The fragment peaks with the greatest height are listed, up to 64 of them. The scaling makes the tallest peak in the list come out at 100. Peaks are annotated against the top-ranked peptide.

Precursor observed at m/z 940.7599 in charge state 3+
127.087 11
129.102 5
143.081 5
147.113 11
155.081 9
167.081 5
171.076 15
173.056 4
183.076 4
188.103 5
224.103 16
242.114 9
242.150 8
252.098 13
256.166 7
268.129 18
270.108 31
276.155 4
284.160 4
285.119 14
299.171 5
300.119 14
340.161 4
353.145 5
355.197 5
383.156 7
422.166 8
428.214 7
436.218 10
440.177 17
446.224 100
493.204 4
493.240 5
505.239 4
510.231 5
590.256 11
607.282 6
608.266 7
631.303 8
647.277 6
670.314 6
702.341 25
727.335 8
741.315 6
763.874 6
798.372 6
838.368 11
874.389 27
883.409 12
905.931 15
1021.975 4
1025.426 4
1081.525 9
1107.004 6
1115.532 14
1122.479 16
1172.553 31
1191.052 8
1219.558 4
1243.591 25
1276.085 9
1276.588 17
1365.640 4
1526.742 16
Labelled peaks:
* 127.087 = internal-GP-CO
* 129.102 = y1-H2O
* 143.081 = internal-P[Oxidation]G-CO
* 147.113 = y1
* 155.081 = internal-GP
* 171.076 = internal-P[Oxidation]G
* 173.056 = b2
* 242.114 = a3
* 242.150 = internal-P[Oxidation]K
* 252.098 = b3-H2O
* 268.129 = internal-GPP[Oxidation]
* 270.108 = b3
* 276.155 = y2
* 284.160 = internal-P[Oxidation]GI
* 285.119 = internal-P[Oxidation]GN
* 299.171 = internal-GP[Oxidation]K
* 300.119 = internal-P[Oxidation]GE
* 340.161 = internal-PAGN
* 355.197 = internal-P[Oxidation]GIA
* 383.156 = b4
* 422.166 = b5-H2O
* 428.214 = y4-H2O
* 436.218 = internal-PP[Oxidation]GPA
* 440.177 = b5
* 446.224 = y4
* 493.240 = internal-PP[Oxidation]GPAG
* 510.231 = internal-P[Oxidation]GPAGN
* 590.256 = b7-H2O
* 608.266 = b7
* 631.303 = y6
* 647.277 = b8-H2O
* 702.341 = y7
* 763.874 = y16 2+
* 874.389 = y9
* 883.409 = y29 3+
* 905.931 = y19 2+
* 1107.004 = y24 2+
* 1115.532 = y11
* 1172.553 = y12
* 1191.052 = y26 2+
* 1219.558 = y27 2+
* 1243.591 = y13
* 1276.085 = y28 2+
* 1276.588 = y28 2+ M+1
* 1526.742 = y16
ID: DGPP[Oxidation]GPAGNSGSP[Oxidation]GNP[Oxidation]GIAGP[Oxidation]KGDAGQP[Oxidation]GEK, moderate, 75%

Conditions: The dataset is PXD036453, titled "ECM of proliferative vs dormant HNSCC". Species in the dataset: Homo sapiens and Mus musculus. The sample: strain: HEp3; material: tumor xenograft; health: head and neck squamous cell carcinoma; tumor state: proliferative; extract: decellularized ECM-enriched insoluble fraction. The protein sample was treated with trypsin for digestion. Recorded on LTQ Orbitrap Velos.